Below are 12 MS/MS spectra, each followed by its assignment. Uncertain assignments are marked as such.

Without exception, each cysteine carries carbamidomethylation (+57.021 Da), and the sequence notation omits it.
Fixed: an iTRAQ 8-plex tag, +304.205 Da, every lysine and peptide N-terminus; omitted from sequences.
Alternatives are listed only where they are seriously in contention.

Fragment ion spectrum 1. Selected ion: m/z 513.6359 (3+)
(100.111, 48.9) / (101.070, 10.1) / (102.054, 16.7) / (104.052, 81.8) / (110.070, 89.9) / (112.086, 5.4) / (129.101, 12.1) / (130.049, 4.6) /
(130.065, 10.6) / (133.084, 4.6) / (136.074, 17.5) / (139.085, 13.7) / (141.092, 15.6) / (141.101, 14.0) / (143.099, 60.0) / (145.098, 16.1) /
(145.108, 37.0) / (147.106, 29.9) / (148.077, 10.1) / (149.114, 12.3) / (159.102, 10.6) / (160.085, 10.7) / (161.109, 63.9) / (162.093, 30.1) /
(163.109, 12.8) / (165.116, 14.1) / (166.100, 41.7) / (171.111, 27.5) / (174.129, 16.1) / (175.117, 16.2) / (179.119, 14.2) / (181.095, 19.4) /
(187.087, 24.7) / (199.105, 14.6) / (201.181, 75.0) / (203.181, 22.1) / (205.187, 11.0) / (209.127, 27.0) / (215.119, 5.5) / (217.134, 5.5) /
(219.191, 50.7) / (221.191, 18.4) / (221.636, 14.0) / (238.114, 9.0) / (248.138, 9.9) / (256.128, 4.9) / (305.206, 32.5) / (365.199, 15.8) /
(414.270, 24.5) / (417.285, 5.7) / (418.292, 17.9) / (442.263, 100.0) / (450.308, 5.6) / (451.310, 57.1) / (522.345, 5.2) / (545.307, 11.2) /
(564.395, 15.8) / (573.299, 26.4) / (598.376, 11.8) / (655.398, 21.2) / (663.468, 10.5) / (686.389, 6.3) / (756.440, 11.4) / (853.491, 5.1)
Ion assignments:
- immonium M, 104.052
- immonium H, 110.070
- b1²⁺, 221.636
- whole tag, 305.206
- a1, 414.270
- b1, 442.263
- y1, 451.310
- a2, 545.307
- b2, 573.299
- y2, 598.376
- y3, 655.398
- b3, 686.389
- y4, 756.440
- y5, 853.491
Putative peptide: HMLPTGFK
Est. probability: 0.65

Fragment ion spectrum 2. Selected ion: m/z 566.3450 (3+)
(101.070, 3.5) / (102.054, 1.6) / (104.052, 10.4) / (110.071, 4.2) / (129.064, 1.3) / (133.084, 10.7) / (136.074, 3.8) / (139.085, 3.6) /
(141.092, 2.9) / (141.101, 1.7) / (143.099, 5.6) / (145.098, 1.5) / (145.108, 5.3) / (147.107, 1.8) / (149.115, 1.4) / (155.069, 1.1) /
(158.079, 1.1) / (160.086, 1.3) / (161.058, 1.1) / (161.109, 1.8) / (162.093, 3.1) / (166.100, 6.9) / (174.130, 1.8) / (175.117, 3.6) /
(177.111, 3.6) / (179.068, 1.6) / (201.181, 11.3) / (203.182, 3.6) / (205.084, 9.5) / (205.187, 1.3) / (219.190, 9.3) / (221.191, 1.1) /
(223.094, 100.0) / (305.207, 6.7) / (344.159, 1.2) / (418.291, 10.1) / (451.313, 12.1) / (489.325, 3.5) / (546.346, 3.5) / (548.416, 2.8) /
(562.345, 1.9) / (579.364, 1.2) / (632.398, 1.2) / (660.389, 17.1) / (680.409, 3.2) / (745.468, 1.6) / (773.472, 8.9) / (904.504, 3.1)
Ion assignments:
- immonium Q, 101.070
- immonium M, 104.052
- whole tag, 305.207
- b1, 418.291
- y1, 451.313
- b2, 489.325
- b3, 546.346
- y2-NH3, 562.345
- y2, 579.364
- a4, 632.398
- b4, 660.389
- y3, 680.409
- b5, 773.472
- b6, 904.504
Putative peptide: IAGNIMLTQK
Est. probability: 0.90
Calculated monoisotopic mass: 1696.0167 Da
Precursor error: -2.1 ppm
Protein match: GEO07753p1 (Dmel\CG11151, Q9VY92)

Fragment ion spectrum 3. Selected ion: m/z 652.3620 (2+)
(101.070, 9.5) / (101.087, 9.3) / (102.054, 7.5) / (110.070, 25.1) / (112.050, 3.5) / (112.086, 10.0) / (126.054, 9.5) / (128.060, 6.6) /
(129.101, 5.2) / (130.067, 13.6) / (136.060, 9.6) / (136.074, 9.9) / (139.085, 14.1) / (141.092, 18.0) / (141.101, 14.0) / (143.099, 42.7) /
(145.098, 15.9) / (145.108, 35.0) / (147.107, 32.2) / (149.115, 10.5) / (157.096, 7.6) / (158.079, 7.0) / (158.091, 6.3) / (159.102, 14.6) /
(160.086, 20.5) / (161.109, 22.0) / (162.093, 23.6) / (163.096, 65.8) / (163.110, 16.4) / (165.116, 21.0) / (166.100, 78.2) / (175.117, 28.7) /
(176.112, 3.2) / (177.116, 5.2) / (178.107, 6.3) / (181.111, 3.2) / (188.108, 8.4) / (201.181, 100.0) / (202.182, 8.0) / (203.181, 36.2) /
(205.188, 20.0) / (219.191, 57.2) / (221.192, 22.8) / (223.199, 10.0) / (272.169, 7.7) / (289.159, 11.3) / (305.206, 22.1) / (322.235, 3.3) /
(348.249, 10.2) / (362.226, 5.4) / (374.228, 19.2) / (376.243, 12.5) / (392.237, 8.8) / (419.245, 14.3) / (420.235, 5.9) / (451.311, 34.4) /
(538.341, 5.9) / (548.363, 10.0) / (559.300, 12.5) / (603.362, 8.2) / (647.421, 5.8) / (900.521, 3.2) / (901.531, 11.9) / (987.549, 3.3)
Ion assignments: none
Putative peptide: unknown

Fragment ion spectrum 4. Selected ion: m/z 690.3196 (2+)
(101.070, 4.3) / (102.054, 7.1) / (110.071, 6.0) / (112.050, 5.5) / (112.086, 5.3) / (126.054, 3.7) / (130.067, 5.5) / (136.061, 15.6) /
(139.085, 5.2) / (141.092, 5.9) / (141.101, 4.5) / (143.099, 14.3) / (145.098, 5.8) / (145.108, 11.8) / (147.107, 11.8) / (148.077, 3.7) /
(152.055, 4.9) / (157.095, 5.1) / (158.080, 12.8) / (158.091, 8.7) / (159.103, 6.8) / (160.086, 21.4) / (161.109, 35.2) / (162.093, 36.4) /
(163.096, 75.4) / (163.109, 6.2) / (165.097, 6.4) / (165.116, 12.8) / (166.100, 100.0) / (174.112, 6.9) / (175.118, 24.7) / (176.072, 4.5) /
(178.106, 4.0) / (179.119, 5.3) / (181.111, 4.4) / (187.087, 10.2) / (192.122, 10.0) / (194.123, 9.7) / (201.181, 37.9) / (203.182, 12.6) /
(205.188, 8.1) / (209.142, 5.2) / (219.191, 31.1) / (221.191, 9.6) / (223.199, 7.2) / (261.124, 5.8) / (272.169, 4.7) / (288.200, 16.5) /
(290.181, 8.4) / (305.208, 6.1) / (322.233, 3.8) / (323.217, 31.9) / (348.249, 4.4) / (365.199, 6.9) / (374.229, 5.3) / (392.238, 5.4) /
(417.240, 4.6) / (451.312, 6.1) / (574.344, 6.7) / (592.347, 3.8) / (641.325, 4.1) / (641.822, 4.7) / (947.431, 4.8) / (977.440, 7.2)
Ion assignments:
- immonium E, 102.054
- immonium R-NH3, 112.086
- y1-NH3, 158.091
- y1, 175.118
- y2, 288.200
- b1, 392.238
- y3, 417.240
- parent-H3PO4²⁺, 641.325
- parent-H3PO4²⁺ M+1, 641.822
Putative peptide: STS[+79.9663]SSEELR
Est. probability: 0.15
Alternative assignments: S[+79.9663]TSSSEELR (confidence 0.10); ST[+79.9663]SSSEELR (confidence 0.10); STSS[+79.9663]SEELR (confidence 0.05)
The site of the modification is ambiguous.

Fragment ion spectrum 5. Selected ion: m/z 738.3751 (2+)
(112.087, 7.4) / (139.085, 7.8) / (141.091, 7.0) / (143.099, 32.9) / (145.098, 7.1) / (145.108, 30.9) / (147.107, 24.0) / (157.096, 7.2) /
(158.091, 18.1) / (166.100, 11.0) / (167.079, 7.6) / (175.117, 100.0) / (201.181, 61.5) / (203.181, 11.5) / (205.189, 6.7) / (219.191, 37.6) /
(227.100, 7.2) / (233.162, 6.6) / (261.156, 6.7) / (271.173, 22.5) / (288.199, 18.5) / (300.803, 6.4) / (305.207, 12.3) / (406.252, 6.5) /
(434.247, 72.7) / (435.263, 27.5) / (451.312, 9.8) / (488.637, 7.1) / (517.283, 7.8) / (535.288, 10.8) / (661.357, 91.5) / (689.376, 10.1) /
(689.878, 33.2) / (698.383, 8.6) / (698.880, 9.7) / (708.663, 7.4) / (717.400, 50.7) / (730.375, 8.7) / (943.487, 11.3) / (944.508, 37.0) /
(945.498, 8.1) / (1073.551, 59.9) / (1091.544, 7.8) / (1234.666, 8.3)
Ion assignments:
- immonium R-NH3, 112.087
- y1-NH3, 158.091
- y1, 175.117
- internal PE, 227.100
- internal FL-CO, 233.162
- internal FL, 261.156
- y2-NH3, 271.173
- y2, 288.199
- whole tag, 305.207
- a1, 406.252
- b1, 434.247
- y3, 435.263
- b2-H2O, 517.283
- b2, 535.288
- y5, 661.357
- parent-H3PO4²⁺, 689.376
- b4-H3PO4, 717.400
- y6-H3PO4, 730.375
- b6-H3PO4, 943.487
- y8-H3PO4, 944.508
Putative peptide: ETLS[+79.9663]PEFLR
Est. probability: 0.98
Calculated monoisotopic mass: 1474.7376 Da
Precursor error: -1.3 ppm

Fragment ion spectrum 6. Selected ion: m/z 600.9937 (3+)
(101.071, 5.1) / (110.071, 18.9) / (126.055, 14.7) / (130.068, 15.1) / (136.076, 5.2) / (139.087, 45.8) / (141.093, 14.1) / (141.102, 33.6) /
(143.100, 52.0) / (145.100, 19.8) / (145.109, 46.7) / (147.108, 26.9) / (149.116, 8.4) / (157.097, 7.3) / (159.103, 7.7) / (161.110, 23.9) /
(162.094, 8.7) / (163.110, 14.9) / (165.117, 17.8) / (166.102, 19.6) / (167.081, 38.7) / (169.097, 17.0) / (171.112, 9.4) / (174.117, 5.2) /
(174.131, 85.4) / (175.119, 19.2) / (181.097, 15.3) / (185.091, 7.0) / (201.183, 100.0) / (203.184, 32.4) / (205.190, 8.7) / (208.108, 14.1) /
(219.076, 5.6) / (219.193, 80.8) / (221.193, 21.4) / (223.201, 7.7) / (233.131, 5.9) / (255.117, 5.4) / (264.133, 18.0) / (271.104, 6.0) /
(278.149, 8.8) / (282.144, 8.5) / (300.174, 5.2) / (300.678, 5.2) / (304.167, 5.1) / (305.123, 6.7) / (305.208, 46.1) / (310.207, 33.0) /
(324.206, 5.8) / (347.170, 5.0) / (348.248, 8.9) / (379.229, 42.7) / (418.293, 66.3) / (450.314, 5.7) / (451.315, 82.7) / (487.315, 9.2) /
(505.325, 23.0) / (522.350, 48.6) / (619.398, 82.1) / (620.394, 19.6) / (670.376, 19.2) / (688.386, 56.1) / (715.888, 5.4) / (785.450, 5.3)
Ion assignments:
- whole tag, 305.208
- y3²⁺, 310.207
- b1, 418.293
- y1, 451.315
- b2-H2O, 487.315
- b2, 505.325
- y2, 522.350
- y3, 619.398
- b4-H3PO4, 688.386
- b5-H3PO4, 785.450
Putative peptide: LSNS[+79.9663]PPTTPAK
Est. probability: 0.80

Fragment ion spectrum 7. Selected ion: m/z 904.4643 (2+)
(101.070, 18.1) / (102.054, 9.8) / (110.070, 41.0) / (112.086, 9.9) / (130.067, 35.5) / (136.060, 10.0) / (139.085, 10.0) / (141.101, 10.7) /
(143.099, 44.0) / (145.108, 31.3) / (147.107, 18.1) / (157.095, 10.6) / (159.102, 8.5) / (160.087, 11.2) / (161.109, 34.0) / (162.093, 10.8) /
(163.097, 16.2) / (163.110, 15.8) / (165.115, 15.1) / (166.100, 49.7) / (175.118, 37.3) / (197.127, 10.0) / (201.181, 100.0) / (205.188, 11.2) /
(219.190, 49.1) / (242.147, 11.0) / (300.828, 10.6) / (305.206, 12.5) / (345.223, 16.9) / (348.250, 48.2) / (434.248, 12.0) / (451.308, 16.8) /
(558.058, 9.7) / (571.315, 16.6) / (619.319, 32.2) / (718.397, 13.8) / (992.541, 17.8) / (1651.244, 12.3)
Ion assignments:
- immonium Q, 101.070
- immonium E, 102.054
- immonium R-NH3, 112.086
- y1, 175.118
- y3, 345.223
- b1, 434.248
- y5, 571.315
- b4, 718.397
- y9-H3PO4, 992.541
Putative peptide: ENAVPQLT[+79.9663]PEGLR
Est. probability: 0.85
Calculated monoisotopic mass: 1806.9184 Da
Precursor error: -2.4 ppm
Protein match: AT09333p (uno, Q7JQU5)

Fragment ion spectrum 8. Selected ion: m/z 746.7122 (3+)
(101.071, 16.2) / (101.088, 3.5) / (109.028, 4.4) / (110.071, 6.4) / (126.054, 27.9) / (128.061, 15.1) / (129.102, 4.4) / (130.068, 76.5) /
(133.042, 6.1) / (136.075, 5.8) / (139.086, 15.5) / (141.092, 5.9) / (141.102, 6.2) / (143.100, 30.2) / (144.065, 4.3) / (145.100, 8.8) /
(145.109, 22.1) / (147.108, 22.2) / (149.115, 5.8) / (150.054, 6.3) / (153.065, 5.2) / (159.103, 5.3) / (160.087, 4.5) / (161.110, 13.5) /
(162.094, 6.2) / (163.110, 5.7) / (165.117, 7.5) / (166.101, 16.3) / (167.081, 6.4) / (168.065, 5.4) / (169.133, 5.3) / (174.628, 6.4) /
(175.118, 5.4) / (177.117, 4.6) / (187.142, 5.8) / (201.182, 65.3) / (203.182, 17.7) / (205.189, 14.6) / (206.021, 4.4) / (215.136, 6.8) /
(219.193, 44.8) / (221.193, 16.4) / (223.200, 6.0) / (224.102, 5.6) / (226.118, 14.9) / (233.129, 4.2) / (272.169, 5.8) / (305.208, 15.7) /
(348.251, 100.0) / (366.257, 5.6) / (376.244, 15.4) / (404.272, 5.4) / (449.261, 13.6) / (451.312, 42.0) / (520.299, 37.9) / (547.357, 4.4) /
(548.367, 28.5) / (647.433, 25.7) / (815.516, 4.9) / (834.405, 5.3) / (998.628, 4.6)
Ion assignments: none
Putative peptide: unidentified

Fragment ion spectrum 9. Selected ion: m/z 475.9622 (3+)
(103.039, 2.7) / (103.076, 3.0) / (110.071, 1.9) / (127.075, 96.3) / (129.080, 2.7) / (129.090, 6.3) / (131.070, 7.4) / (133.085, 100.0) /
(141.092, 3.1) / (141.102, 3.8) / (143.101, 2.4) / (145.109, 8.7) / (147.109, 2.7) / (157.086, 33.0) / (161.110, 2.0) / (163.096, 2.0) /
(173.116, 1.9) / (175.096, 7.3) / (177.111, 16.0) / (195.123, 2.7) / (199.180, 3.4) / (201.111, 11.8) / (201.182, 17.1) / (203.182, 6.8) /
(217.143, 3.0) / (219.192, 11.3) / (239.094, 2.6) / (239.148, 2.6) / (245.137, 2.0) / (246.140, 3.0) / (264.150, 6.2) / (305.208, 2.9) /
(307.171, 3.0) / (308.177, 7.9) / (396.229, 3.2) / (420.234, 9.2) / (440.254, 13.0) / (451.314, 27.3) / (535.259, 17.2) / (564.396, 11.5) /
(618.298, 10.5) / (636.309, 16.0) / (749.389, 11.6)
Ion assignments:
- whole tag, 305.208
- b1, 420.234
- y1, 451.314
- b2, 535.259
- y2, 564.396
- b3-H2O, 618.298
- b3, 636.309
- b4, 749.389
Putative peptide: DDTLLLK
Est. probability: 0.95
Calculated monoisotopic mass: 1424.8700 Da
Precursor error: -3.7 ppm
Protein match: Heat shock protein 60A (Hsp60A, O02649)

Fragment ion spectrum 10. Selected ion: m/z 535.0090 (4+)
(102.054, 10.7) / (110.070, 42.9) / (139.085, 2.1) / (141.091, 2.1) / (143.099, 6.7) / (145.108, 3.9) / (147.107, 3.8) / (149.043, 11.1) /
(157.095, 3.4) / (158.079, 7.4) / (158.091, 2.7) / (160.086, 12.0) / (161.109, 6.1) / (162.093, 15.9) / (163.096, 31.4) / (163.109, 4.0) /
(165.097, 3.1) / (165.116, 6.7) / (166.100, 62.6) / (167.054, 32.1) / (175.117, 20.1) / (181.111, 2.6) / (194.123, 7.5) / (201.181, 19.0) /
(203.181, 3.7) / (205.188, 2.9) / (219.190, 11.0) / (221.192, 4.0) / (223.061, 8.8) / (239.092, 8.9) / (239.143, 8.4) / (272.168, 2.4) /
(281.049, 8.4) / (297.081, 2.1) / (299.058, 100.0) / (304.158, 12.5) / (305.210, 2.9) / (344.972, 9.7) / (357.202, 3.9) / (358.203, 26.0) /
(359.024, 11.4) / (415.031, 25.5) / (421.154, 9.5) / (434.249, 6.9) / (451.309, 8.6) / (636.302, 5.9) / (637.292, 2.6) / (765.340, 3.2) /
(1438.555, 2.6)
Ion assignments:
- immonium E, 102.054
- immonium H, 110.070
- y1-NH3, 158.091
- y1, 175.117
- y2, 304.158
- whole tag, 305.210
- b1, 434.249
- y5, 636.302
- y6, 765.340
Putative peptide: ESKS[+79.9663]DHEFANER
Est. probability: 0.45
Alternative assignments: ES[+79.9663]KSDHEFANER (confidence 0.30)
The site of the modification is ambiguous.

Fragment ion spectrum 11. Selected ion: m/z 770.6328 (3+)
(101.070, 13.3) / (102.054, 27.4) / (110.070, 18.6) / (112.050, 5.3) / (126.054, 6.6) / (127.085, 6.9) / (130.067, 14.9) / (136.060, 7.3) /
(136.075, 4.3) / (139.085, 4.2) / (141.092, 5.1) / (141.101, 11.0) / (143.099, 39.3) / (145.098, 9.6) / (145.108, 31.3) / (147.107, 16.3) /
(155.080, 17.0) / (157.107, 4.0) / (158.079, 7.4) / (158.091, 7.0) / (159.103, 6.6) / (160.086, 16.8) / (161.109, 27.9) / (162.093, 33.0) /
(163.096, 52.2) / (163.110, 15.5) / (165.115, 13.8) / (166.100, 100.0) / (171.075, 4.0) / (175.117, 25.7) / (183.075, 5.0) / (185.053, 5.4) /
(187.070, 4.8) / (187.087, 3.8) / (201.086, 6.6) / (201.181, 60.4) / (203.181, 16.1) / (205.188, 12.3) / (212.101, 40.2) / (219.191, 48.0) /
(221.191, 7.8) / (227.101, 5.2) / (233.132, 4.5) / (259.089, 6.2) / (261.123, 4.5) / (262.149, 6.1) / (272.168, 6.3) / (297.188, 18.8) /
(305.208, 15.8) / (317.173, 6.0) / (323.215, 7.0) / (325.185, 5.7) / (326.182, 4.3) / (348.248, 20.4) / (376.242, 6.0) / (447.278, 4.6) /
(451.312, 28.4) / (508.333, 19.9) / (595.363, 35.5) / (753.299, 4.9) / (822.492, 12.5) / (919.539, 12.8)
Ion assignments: none
Putative peptide: unidentified

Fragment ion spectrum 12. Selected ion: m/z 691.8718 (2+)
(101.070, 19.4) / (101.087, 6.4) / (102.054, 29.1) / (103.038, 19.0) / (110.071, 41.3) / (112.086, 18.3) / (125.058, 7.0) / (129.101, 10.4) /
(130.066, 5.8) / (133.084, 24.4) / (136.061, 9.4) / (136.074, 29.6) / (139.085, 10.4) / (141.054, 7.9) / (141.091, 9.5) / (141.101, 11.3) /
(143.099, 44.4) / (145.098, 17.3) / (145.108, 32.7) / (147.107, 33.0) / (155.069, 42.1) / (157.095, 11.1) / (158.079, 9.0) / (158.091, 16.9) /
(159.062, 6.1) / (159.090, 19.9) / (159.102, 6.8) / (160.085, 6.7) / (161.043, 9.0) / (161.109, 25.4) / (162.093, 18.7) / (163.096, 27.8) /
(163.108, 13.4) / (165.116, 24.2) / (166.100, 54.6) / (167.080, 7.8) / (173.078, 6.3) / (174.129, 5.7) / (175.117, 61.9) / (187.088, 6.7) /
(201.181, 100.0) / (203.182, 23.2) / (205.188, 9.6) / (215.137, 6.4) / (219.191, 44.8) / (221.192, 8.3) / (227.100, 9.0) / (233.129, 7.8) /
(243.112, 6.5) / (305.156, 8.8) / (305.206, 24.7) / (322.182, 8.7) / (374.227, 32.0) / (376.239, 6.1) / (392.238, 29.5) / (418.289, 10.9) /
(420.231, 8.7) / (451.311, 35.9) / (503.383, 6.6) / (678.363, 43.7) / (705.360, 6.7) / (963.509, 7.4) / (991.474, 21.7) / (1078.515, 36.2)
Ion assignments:
- immonium R-NH3, 112.086
- y1-NH3, 158.091
- immonium W, 159.090
- y1, 175.117
- y2-NH3, 305.156
- whole tag, 305.206
- y2, 322.182
- b1, 392.238
- y5, 678.363
- b4, 705.360
- y8, 991.474
Putative peptide: SPTDVWAFR
Est. probability: 0.70

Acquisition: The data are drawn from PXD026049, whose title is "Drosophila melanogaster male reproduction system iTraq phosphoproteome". The biological material was derived from Drosophila melanogaster. Conditions of this sample: material: male reproductive system (testis, accessory gland, ejaculatory duct, ejaculatory bulb); extract: TiO2 phosphopeptide enrichment; mixed conditions: Wolbachia wMel-infected and uninfected males, 3 replicates each. Digest: trypsin. MS/MS on Q Exactive HF, fragmentation by HCD.